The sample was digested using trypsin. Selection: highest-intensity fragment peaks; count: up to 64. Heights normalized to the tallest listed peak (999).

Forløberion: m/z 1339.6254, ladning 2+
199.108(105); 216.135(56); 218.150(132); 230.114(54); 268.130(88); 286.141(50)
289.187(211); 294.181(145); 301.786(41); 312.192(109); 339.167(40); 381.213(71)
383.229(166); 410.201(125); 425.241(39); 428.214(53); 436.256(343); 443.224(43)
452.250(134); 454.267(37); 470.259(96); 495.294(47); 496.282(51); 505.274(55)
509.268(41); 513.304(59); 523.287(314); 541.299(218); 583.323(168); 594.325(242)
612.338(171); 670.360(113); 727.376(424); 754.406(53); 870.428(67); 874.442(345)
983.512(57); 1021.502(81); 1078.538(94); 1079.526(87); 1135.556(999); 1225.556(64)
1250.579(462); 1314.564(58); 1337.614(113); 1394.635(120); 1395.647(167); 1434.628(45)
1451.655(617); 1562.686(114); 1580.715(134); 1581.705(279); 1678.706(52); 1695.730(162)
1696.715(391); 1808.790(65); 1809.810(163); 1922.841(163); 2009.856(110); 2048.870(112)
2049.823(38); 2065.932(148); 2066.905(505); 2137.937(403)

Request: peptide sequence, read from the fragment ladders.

The neutral mass calculated from the precursor m/z 1339.6254 and charge 2+ is 2677.236 Da.

y ladder as read from the C-terminus, with water plus a proton (19.018) as the base:
y2 218.150: +199.132 = a mass that would fit A + K
y3 289.187: +71.037 = A
y4 436.256: +147.069 = F
y5 583.323: +147.067 = F
y6 670.360: +87.037 = S
y7 727.376: +57.016 = G
y8 874.442: +147.066 = F
y9 1021.502: +147.060 = F
y10 1078.538: +57.036 = G
y11 1135.556: +57.018 = G
y12 1250.579: +115.023 = perhaps D
y13 1337.614: +87.035 = S
y14 1394.635: +57.021 = G
y15 1451.655: +57.020 = G
y16 1580.715: +129.060 = E
y17 1695.730: +115.015 = D
y19 1922.841: +227.111 = a mass that would fit L/I + N, or Q + V
y20 2009.856: +87.015 = S
Going from the last y ion to the whole peptide (MH+): 668.39 = a stretch that the mass alone does not identify

The b ions, taken from the N-terminus, build up from a proton (1.007):
b ion 230.114: +229.107 = a mass that would fit Q + T
b ion 428.214: +198.100 = a mass that would fit P + T
b ion 541.299: +113.085 = L/I
b ion 612.338: +71.039 = A
b ion 870.428: +258.090 = perhaps E + E
b ion 983.512: +113.084 = L/I

From b 612.338, y 2009.856 and the neutral mass: 57.06 = G
From b 870.428, y 1922.841 and the neutral mass: 114.02 = N

Partial sequence: <229.107><198.100>LAGSNLDEGGS<115.023>GGFFGSFFA<199.132>. Read L as L or I.

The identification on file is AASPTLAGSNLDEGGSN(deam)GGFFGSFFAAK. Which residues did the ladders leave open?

Gap 229.107 -> AAS (229.106)
Gap 198.100 -> PT (198.100)
Gap 115.023 -> N(deam) (115.027)
Gap 199.132 -> AK (199.132)
Whole peptide: calculated 2677.230 Da, measured 2677.236.

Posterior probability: 0.99
Labelled peaks: y11 (1135.556), y15 (1451.655), y21 (2066.905), y12 (1250.579), y7 (727.376), y22 (2137.937), y8 (874.442), y4 (436.256), b6-H2O (523.287), b7-H2O (594.325), b6 (541.299), y3 (289.187), b7 (612.338), y5 (583.323), y14 isotope (1395.647), internal PTLA (383.229), y19 (1922.841), y17 (1695.730), internal PTL-H2O (294.181), y16 (1580.715), y2 (218.150), b5-H2O (410.201), y14 (1394.635), y16-H2O (1562.686), y6 (670.360), y13 (1337.614), y21-H2O (2048.870), y20 (2009.856), internal PTL (312.192), internal PT (199.108), y10 (1078.538), internal SPT-H2O (268.130), y9 (1021.502), b10 (870.428), y18 (1808.790), a6 (513.304), b11 (983.512), b3 (230.114), b5 (428.214), y17-NH3 (1678.706), internal SPT (286.141), y15-NH3 (1434.628)